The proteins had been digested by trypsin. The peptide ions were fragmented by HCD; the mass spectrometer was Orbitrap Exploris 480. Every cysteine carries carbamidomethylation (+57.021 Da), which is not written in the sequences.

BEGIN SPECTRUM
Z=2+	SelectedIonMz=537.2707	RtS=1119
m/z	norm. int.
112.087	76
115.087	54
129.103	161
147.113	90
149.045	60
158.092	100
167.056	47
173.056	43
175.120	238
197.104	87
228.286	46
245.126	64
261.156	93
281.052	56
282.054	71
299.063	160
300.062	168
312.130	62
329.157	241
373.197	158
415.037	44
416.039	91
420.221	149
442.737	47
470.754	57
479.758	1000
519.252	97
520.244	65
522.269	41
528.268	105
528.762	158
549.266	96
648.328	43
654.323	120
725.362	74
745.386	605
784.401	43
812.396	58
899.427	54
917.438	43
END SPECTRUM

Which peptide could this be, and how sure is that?
1) DGRPVEASSR: almost certain

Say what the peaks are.
112.087 -> R-NH3 immonium | 158.092 -> y1-NH3+ | 173.056 -> b2+ | 175.120 -> y1+ | 245.126 -> y2-NH3+ | 312.130 -> b3-NH3+ | 329.157 -> b3+ | 373.197 -> y7++ | 420.221 -> y4+ | 442.737 -> y8-NH3++ | 470.754 -> y9-H2O++ | 479.758 -> y9++ | 528.268 -> precursor-H2O++ | 528.762 -> precursor-NH3++ | 549.266 -> y5+ | 648.328 -> y6+ | 654.323 -> b6+ | 725.362 -> b7+ | 745.386 -> y7+ | 784.401 -> a8+ | 812.396 -> b8+ | 899.427 -> b9+